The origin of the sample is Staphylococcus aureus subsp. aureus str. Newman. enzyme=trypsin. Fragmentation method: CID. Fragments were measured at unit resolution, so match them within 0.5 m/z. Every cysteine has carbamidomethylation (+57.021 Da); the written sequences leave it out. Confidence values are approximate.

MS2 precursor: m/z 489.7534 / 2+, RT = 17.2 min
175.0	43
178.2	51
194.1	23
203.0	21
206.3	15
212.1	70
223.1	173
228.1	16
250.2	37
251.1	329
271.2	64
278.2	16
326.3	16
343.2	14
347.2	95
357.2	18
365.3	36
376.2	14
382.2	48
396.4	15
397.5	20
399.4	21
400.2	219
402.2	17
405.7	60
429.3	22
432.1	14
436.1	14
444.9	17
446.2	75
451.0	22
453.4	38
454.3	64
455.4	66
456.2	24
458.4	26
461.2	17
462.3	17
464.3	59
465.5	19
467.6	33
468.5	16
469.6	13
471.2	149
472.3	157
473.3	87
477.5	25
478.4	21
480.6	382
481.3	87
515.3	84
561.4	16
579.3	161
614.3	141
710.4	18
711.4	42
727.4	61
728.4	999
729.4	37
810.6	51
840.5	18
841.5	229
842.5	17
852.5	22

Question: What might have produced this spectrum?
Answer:
#1 HLNVDQSR[Label:13C(6)15N(4)] - 99%

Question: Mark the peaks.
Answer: y6 at 728.4; prec-H2O²⁺ at 480.6; b2 at 251.1; y7 at 841.5; y3 at 400.2; a2 at 223.1; b5 at 579.3; y5 at 614.3; b3-H2O at 347.2; y4 at 515.3; b4-H2O at 446.2; b4 at 464.3; y3-H2O at 382.2; y6-NH3 at 711.4; y6 iso1 at 729.4; b3 at 365.3; b4 iso1 at 465.5; y7 iso1 at 842.5